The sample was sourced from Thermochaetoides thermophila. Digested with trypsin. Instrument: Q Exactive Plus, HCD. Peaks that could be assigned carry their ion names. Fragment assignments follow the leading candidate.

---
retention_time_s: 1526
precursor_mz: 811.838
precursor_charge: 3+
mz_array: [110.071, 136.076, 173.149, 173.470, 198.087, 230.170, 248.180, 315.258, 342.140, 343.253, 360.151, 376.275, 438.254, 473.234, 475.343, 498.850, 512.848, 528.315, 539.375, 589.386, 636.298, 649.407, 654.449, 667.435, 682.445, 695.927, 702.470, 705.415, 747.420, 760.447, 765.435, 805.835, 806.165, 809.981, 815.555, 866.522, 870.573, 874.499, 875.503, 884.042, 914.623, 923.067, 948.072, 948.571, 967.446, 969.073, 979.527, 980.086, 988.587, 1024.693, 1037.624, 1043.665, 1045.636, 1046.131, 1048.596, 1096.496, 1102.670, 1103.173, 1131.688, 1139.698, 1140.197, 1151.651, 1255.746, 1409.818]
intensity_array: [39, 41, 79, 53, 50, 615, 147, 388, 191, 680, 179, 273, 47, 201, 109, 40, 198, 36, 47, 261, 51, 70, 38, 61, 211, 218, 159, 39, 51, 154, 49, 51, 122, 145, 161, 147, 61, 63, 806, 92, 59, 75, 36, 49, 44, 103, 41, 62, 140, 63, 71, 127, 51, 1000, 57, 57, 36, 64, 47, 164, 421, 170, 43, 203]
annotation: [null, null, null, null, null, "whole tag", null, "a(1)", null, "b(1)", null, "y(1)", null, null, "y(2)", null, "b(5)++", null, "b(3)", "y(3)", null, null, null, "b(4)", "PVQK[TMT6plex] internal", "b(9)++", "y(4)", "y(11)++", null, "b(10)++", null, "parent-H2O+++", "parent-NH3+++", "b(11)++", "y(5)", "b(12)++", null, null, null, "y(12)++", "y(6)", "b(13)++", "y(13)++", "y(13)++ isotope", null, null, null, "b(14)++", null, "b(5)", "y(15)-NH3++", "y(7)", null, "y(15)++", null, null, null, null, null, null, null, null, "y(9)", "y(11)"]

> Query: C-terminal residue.
K, lysine.

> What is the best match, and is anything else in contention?
1) [TMT6plex]-IPVQK[TMT6plex]PGPDEVLINVK[TMT6plex]	confident, 99%

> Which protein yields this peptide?
alcohol dehydrogenase (CTHT_0004620, G0RXX4, Chaetomium thermophilum), residues 27 to 42.

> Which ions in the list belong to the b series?
b1, b3, b4, b5, b9, b10, b11, b12, b13 and b14.